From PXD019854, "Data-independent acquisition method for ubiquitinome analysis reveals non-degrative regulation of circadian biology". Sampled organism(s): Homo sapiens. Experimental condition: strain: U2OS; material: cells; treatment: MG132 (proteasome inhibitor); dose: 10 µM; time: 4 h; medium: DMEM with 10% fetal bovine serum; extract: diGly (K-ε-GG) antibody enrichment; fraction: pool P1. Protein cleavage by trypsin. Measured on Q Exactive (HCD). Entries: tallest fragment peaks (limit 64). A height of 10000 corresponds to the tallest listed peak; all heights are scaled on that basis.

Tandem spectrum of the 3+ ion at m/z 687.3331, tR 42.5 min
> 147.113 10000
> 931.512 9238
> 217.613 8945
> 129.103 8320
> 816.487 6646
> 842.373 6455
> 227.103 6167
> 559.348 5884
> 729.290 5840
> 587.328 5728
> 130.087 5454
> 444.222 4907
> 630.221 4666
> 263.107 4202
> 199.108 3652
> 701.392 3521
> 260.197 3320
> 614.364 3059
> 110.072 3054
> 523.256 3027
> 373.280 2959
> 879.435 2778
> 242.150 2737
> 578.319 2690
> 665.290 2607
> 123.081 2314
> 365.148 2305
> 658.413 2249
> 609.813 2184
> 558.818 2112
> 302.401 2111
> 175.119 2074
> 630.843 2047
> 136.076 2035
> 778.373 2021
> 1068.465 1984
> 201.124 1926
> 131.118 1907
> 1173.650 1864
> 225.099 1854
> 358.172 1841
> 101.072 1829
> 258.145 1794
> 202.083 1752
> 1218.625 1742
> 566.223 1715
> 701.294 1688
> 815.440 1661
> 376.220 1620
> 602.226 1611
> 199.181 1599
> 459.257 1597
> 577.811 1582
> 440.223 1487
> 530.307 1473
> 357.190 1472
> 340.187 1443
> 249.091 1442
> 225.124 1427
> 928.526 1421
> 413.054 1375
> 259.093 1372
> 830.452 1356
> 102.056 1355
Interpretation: M(+15.99)TEDHVLPELNK(+114.04)M(+15.99)TQK 99%
Elemental formula: C85H142N24O31S2 | Calculated mass: 2058.9714 Da | Explained intensity: 45% | From protein: Anaphase-promoting complex subunit 4 (ANAPC4, Q9UJX5) | Residues: 428-443 | Taxon: Homo sapiens
Peak annotations: imm. Q at 101.072; imm. E at 102.056; imm. H at 110.072; y1-H2O at 129.103; y1-NH3 at 130.087; y1 at 147.113; b2 at 249.091; y2-NH3 at 258.145; internal-LPE at 340.187; b6^2+ at 365.148; y3 at 376.220; y6^2+ at 440.223; y4-CH4SO at 459.257; y4 at 523.256; b5-CH4SO at 566.223; y9-CH4SO^2+ at 577.811; a5 at 602.226; y9^2+ at 609.813; b5 at 630.221; b6-CH4SO at 665.290; a6 at 701.294; y5-CH4SO at 701.392; b6 at 729.290; b7-CH4SO at 778.373; y6-CH4SO at 815.440; b7 at 842.373; y6 at 879.435; y7-CH4SO at 928.526; b9 at 1068.465; y9 at 1218.625